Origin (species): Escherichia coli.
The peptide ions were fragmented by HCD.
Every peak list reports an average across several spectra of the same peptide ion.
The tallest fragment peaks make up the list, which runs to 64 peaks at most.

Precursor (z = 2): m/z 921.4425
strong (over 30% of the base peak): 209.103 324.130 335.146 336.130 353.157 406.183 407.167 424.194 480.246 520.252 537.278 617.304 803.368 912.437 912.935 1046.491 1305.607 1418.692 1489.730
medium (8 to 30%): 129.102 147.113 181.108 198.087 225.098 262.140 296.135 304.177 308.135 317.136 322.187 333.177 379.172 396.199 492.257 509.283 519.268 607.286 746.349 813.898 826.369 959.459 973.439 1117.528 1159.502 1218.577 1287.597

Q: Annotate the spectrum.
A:
* 129.102 = y1-H2O
* 147.113 = y1
* 181.108 = int HA-CO
* 198.087 = b2-H2O
* 209.103 = int HA
* 225.098 = int SH
* 262.140 = y2
* 296.135 = int SHA
* 322.187 = int HAI
* 324.130 = int GEH
* 333.177 = y3
* 335.146 = b3-H2O
* 336.130 = b3-NH3
* 353.157 = b3
* 396.199 = a4
* 406.183 = b4-H2O
* 407.167 = b4-NH3
* 424.194 = b4
* 480.246 = y4
* 509.283 = a5
* 519.268 = b5-H2O
* 537.278 = b5
* 607.286 = b6-NH3
* 617.304 = y5
* 746.349 = y6
* 803.368 = y7
* 813.898 = y16(2+)
* 912.437 = p-H2O(2+)
* 912.935 = p-NH3(2+)
* 959.459 = y9
* 1046.491 = y10
* 1117.528 = y11
* 1218.577 = y12
* 1287.597 = y13-H2O
* 1305.607 = y13
* 1418.692 = y14
* 1489.730 = y15

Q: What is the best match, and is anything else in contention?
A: QSHAISTASGVGEHFADK [confident]

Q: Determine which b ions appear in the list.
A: b3, b4 and b5.

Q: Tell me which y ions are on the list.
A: y1, y2, y3, y4, y5, y6, y7, y9, y10, y11, y12, y13, y14, y15 and y16.